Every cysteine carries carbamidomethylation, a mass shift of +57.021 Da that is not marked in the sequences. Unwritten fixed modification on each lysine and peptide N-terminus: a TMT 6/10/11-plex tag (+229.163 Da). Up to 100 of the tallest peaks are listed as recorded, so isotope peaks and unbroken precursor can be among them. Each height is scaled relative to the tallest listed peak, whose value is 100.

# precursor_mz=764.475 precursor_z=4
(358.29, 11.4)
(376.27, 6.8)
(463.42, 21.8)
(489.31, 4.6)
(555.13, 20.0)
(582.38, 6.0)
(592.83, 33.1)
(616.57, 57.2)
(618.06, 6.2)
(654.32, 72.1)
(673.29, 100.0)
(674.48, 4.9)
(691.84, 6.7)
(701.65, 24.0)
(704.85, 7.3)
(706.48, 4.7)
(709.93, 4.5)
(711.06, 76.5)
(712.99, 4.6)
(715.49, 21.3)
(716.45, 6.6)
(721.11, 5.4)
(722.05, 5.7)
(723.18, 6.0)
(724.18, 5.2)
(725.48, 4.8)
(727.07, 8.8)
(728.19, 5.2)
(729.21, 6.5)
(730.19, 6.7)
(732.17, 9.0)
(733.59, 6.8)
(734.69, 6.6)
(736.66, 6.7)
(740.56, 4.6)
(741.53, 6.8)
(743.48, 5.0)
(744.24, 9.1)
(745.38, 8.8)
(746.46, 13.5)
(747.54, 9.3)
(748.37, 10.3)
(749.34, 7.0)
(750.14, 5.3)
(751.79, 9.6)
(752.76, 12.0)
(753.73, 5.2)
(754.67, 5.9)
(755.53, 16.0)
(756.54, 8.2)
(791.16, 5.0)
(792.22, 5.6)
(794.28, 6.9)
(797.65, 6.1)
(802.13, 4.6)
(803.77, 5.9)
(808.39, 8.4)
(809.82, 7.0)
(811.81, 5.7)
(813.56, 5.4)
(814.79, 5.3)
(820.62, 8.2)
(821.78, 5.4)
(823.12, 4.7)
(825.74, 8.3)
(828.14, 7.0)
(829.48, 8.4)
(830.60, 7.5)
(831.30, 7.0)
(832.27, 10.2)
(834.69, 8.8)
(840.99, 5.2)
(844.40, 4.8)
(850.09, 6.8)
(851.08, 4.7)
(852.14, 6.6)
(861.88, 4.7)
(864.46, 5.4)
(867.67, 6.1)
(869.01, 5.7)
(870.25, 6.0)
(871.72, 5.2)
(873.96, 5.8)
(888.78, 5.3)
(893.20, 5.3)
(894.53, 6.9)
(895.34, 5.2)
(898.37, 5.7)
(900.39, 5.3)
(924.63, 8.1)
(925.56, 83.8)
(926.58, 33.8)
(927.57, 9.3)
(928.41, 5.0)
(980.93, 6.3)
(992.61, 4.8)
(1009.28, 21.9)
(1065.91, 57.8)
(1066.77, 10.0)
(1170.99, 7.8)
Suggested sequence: ATGYPLAFIAAKIALGIPLPEIK
Probability correct: 0.99
Could also be: n/a
Molecular formula: C139[13C]12H247N28[15N]3O34
Cleavages seen: 5 of 22
From protein: Carbamoyl-phosphate synthase [ammonia], mitochondrial (Cps1, P07756)
Precursor neutral mass: 3053.871 Da
Order not shown by the fragments: A1-G16, P18-L19, P20-E21
Marked peaks: 358.29 is y1-H2O or y4^2; 376.27 is y1; 463.42 is y6^2; 489.31 is y2; 715.49 is y4; 716.45 is y4 iso1; 832.27 is b12^2 or b6; 925.56 is y6; 926.58 is y6 iso1; 1009.28 is b16^2; 1065.91 is b17^2

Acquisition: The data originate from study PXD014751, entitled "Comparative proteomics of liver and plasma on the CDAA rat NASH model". Sample source (organism): Rattus norvegicus. Sample conditions: strain: Han Wistar (RjHan:WI); time: 12 weeks on diet; diet: CDAA and CSAA animals mixed in one TMT plex. Protease: trypsin. Run on Orbitrap Fusion Lumos, fragmented with CID. Fragment masses are of low resolution, good to about 0.5 m/z.